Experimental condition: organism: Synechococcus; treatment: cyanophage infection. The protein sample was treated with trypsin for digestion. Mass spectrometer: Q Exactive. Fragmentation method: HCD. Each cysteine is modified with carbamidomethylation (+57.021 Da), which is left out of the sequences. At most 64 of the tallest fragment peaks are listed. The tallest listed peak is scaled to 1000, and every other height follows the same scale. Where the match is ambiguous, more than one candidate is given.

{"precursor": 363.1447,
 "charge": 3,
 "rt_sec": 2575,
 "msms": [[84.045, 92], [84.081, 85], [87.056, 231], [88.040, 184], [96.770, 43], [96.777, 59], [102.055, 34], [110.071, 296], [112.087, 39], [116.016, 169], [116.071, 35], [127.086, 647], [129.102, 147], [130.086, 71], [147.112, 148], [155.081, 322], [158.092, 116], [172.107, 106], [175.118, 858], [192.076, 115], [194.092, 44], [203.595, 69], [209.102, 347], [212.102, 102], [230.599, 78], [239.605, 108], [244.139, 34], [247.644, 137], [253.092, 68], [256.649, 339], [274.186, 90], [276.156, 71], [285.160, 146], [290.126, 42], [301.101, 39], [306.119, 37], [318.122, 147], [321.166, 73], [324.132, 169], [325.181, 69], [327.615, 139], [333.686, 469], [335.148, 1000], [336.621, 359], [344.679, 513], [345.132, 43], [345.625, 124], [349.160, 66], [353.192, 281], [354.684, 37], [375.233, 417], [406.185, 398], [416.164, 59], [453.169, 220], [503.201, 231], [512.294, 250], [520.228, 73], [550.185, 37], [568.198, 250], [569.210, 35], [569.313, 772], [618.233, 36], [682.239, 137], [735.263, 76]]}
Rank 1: AHDEDNACR
Confidence: 99%
Mods: only the fixed ones | Chemical formula: C40H62N16O18S | Precursor error: -2.4 ppm | Explained intensity: 42% | Backbone bonds with an ion: 7 of 8 | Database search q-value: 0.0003 | Precursor neutral mass: 1086.412 Da | Order taken from the database: A1-H2
Fragment annotation: y1 = 175.118; y2 = 335.148; y3 = 406.185; y3++ = 203.595; y4 = 520.228; b2 = 209.102; b3 = 324.132; b4 = 453.169; b5 = 568.198; b6 = 682.239; y1-NH3 = 158.092; y2-NH3 = 318.122; y4-NH3 = 503.201; y5-NH3 = 618.233; b3-H2O = 306.119; b5-H2O = 550.185; b7-H2O = 735.263; Imm-E-H2O = 84.045; Imm-N = 87.056; Imm-D = 88.040; Imm-E = 102.055; Imm-H = 110.071; Imm-R-NH3 = 112.087
Likely interfering peptide: GPGHTVR, charge 2, m/z 362.20; its peaks: b2 = 155.081; b3 = 212.102; y2 = 274.186; b4 = 349.160; y3 = 375.233; y4 = 512.294; y5 = 569.313